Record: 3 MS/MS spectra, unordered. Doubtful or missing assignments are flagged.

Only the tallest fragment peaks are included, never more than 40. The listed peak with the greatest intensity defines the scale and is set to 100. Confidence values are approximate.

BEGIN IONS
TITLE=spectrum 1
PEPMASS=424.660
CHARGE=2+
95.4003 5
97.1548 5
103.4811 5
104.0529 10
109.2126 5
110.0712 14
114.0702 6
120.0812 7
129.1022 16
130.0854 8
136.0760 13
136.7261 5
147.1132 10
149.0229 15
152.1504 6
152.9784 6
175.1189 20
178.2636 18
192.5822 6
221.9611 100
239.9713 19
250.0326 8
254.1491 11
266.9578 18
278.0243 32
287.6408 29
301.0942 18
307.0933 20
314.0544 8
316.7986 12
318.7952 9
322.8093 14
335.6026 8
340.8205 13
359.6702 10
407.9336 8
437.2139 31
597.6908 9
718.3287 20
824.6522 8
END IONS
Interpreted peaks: nothing assigned
Peptide candidates: unassigned

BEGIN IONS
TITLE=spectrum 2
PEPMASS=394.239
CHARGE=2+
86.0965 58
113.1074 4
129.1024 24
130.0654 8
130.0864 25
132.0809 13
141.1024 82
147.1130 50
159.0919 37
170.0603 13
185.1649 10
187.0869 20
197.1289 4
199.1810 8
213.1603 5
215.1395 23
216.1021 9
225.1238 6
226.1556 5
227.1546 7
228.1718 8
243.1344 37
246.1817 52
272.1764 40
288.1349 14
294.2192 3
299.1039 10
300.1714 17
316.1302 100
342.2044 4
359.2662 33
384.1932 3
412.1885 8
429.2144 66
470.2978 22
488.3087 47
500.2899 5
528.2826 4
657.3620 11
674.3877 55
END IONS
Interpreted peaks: nothing assigned
Peptide candidates: no confident match

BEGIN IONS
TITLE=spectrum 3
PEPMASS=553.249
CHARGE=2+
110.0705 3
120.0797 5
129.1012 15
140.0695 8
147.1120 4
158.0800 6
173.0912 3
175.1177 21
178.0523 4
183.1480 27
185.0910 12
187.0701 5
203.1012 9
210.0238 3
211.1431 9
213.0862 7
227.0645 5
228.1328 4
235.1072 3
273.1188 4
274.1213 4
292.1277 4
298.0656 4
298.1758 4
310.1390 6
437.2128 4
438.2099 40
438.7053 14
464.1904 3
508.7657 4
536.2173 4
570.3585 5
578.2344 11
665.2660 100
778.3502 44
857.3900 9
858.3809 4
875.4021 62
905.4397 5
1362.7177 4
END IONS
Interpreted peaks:
y5	665.2660
y7	875.4021
y6	778.3502
int(PL-CO)	183.1480
y1	175.1177
y4	578.2344
int(PL)	211.1431
y7-H2O	857.3900
a2	203.1012
b2-H2O	213.0862
b3-H2O	310.1390
y7-NH3	858.3809
int(PLS)	298.1758
y3	464.1904
Peptide candidates:
1. ETPLSNC[Carbamidomethyl]ER: 98%
PTMs: carbamidomethylation on C7

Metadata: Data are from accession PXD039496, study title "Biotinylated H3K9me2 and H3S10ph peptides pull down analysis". Taxonomy: Mus musculus. The digestion used trypsin. MS used: Orbitrap Fusion Lumos. The peak lists were processed by MaxQuant, which moves fragments of known charge to their 1+ m/z.